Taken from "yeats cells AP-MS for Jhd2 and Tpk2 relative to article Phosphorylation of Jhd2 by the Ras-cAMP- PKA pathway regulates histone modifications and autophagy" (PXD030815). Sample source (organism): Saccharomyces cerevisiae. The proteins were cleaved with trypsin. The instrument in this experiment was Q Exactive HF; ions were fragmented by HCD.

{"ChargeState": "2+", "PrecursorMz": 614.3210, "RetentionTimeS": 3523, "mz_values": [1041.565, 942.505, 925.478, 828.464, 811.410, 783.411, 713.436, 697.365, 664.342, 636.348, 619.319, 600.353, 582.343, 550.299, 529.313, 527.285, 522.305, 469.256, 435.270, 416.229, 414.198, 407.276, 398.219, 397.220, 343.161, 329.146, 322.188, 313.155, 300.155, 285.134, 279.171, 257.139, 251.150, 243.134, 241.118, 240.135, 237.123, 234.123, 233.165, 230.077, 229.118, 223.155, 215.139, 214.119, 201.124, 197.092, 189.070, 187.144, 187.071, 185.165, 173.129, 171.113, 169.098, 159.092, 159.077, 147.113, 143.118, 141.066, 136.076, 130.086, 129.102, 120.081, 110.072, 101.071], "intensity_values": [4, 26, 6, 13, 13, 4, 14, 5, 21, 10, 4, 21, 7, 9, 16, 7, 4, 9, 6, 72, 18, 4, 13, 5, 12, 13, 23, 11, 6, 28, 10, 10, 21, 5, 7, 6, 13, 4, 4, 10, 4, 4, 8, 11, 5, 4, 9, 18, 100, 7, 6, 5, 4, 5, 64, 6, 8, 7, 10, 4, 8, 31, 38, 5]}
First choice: DAVNDLALHFL - 99%
Modified residues: none; Chemical formula: C56H86N14O17; Calculated monoisotopic mass: 1226.6295 Da; Matched intensity: 72%; Neutral mass: 1226.627 Da; Specificity: one end was not made by the enzyme; Residues whose order the peaks leave open: D1-A2, F10-L11
Fragment ions:
279.171: y2
416.229: y3
529.313: y4
600.353: y5
713.436: y6
828.464: y7
942.505: y8
1041.565: y9
187.071: b2
398.219: y3-H2O
925.478: y8-NH3
159.077: a2
143.118: AV-CO internal
171.113: AV internal
201.124: DL-CO internal
214.119: VN internal
223.155: LH-CO internal
229.118: DL internal
230.077: ND internal
251.150: LH internal
257.139: HF-CO internal
285.134: HF internal
300.155: DLA internal
322.188: ALH internal
329.146: VND internal
343.161: NDL internal
414.198: NDLA internal
435.270: LALH internal
469.256: ALHF internal
110.072: immonium H
120.081: immonium F